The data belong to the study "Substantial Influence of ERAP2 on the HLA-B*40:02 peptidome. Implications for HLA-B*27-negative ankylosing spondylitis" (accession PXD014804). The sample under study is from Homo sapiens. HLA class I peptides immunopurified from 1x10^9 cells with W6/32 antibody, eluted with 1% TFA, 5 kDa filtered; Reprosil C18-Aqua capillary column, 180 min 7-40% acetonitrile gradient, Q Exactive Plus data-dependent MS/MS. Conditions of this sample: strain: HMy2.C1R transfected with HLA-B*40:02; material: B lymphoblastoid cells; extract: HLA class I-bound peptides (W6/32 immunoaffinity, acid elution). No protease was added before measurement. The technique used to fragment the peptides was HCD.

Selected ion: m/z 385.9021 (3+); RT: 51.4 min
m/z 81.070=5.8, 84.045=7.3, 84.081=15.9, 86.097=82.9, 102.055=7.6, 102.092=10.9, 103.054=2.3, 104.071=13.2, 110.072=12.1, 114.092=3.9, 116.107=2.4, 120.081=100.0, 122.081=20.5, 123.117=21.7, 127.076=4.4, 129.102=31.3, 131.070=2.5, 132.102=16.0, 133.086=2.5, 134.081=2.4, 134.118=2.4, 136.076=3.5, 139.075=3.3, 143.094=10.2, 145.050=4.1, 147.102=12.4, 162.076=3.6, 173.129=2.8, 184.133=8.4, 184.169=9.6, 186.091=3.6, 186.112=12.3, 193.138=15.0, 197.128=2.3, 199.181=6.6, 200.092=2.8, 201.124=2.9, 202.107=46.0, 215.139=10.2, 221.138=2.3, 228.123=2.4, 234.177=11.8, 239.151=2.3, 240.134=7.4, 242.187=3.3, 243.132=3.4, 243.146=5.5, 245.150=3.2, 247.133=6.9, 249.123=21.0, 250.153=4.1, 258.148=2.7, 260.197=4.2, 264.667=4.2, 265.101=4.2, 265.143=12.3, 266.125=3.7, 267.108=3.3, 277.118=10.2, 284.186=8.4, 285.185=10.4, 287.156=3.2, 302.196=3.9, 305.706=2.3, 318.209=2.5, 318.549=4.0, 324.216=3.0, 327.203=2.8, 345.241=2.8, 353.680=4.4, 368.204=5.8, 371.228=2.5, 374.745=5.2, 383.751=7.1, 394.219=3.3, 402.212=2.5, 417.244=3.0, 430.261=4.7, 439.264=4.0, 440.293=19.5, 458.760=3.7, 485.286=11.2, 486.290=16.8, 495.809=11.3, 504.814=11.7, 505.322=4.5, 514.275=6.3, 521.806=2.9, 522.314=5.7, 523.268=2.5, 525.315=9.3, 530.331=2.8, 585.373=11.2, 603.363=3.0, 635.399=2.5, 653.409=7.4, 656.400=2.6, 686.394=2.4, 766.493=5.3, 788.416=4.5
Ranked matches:
1) FELLKHQKL	0.99
PTMs: none | Monoisotopic mass: 1154.6812 Da | Precursor error: +2.8 ppm | Cleavages seen: 7 of 8 | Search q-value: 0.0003 | Taxon: Homo sapiens | Observed mass: 1154.684 Da | Residues whose order the peaks leave open: H6-Q7
Fragment assignments: F immonium (120.081), L/I immonium (86.097), a2+ (249.123), y7++ (440.293), y1+ (132.102), K-NH3 immonium (84.081), H immonium (110.072), y8++ (504.814), y8-H2O++ (495.809), b2+ (277.118), y4+ (525.315), E immonium (102.055), y5+ (653.409), E-H2O immonium (84.045), y6++ (383.751), KHQK internal (522.314), y6+ (766.493), y2+ (260.197), y1-H2O+ (114.092), KHQ internal (394.219), y2-H2O+ (242.187), y3-NH3+ (371.228)